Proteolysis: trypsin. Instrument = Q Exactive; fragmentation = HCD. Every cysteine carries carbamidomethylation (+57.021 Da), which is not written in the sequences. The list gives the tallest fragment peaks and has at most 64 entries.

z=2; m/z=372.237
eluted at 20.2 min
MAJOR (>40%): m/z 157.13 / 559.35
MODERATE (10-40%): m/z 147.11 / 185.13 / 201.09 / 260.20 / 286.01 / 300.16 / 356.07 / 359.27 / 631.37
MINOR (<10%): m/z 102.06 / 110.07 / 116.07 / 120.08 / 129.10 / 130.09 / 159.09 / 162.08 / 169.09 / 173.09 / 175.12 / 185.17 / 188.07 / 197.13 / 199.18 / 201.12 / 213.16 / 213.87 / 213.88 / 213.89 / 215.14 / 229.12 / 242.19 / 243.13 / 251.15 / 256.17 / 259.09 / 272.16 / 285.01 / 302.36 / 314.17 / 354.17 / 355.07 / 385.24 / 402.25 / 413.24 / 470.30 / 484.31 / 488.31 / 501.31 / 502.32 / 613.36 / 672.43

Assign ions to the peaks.
147.11 y1+
260.20 y2+
359.27 y3+
488.31 y4+
559.35 y5+
672.43 y6+
185.13 b2+
256.17 b3+
129.10 y1-H2O+
130.09 y1-NH3+
242.19 y2-H2O+
470.30 y4-H2O+
157.13 a2+
173.09 internal AE-CO
185.17 internal VL-CO
201.09 internal AE
201.12 internal EV-CO
213.16 internal VL
229.12 internal EV
300.16 internal AEV
314.17 internal IAE
413.24 internal IAEV
102.06 imm. E

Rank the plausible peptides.
AIAEVLK (prob. 99%)

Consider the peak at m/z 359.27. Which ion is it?
m/z 359.27 corresponds to y3+, i.e. the last 3 residues (VLK), charge 1+.

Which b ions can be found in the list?
b2 and b3.

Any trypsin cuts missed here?
No site was missed.

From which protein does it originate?
Oligopeptide transporter (JBJ86_09305, A0A129AX73), residues 144 to 150 (shared; other genes: 3).